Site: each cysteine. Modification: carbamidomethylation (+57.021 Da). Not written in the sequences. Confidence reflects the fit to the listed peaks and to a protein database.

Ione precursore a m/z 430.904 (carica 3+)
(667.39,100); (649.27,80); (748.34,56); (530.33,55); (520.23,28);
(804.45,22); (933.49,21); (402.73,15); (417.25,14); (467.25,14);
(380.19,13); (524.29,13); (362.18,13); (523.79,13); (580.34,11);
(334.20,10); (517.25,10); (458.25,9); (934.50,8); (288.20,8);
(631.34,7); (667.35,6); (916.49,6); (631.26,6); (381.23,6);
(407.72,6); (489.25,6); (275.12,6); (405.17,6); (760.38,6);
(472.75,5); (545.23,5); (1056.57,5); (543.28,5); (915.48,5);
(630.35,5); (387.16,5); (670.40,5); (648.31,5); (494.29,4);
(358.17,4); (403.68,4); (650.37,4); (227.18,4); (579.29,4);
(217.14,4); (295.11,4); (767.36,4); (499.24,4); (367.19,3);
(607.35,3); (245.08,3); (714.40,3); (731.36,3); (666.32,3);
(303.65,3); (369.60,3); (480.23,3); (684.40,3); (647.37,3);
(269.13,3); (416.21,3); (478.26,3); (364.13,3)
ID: MLIEHHIELR
Posterior probability: 99%
PTMs: none | Molecular formula: C57H95N17O15S | Monoisotopic mass: 1289.6914 Da | Share of listed intensity explained: 52% | Cleavages seen: 8 of 9 | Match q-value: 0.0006 | Observed mass: 1289.690 Da
Annotated peaks: 288.20: y2; 417.25: y3; 530.33: y4; 667.39: y5; 334.20: y5^2+; 804.45: y6; 402.73: y6^2+; 933.49: y7; 467.25: y7^2+; 523.79: y8^2+; 580.34: y9^2+; 650.37: y5-NH3; 915.48: y7-H2O; 458.25: y7-H2O^2+; 217.14: a2; 227.18: internal LI; 275.12: internal HH; 362.18: internal IEH-H2O; 380.19: internal IEH; 517.25: internal IEHH; 524.29: y8^2+ M+1

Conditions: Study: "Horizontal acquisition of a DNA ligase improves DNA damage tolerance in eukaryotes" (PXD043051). organism=Adineta vaga. Conditions of this sample: material: whole animal soluble protein extract. Digest: trypsin. The experiment used timsTOF Pro as its mass spectrometer.